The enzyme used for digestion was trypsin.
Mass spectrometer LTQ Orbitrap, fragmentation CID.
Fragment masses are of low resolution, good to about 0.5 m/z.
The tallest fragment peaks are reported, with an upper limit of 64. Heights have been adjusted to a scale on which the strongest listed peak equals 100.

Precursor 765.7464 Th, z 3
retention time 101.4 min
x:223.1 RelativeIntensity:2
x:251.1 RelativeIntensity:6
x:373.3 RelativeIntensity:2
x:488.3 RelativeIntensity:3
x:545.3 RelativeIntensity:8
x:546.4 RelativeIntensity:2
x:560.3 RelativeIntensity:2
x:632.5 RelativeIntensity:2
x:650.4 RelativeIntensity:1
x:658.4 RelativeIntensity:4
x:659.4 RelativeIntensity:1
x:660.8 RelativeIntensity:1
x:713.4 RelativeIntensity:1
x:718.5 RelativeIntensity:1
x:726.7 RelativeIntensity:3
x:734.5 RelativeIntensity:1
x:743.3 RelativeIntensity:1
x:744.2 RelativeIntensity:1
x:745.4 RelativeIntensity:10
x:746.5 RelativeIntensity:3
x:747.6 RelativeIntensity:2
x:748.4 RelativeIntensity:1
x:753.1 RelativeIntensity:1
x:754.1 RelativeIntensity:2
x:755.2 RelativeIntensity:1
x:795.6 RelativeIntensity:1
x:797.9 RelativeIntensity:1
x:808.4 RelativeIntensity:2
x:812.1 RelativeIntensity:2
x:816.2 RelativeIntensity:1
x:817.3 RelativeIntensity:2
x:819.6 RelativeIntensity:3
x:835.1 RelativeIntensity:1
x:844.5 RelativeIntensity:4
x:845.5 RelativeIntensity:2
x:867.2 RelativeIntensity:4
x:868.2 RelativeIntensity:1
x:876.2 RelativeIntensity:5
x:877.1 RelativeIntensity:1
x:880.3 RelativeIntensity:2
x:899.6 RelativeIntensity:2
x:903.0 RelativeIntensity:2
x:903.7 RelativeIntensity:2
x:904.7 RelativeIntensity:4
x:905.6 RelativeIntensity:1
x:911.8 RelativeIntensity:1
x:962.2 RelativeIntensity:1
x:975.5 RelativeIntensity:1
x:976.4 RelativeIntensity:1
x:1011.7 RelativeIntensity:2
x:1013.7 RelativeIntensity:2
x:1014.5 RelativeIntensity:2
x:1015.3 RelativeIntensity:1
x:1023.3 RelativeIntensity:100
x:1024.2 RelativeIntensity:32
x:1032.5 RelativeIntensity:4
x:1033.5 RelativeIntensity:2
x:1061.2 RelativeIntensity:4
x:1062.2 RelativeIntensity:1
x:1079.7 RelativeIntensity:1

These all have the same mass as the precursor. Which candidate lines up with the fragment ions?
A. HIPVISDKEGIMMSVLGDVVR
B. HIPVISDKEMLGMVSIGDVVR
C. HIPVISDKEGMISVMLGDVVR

Final answer: B, HIPVISDKEMLGMVSIGDVVR. A count of matched b and y ions gives 19 for A, 22 for B and 18 for C.

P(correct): 0.99
Peaks accounted for:
m/z 488.3: y4
m/z 545.3: y5
m/z 658.4: y6
m/z 745.4: y7
m/z 844.5: y8
m/z 1032.5: y10
m/z 1023.3: y19^2
m/z 251.1: b2
m/z 560.3: b5
m/z 819.6: b15^2
m/z 876.2: b16^2
m/z 904.7: b17^2
m/z 1011.7: b19^2
m/z 1061.2: b20^2
m/z 867.2: b16-H2O^2
m/z 546.4: y5 isotope
m/z 659.4: y6 isotope
m/z 746.5: y7 isotope
m/z 845.5: y8 isotope
m/z 1033.5: y10 isotope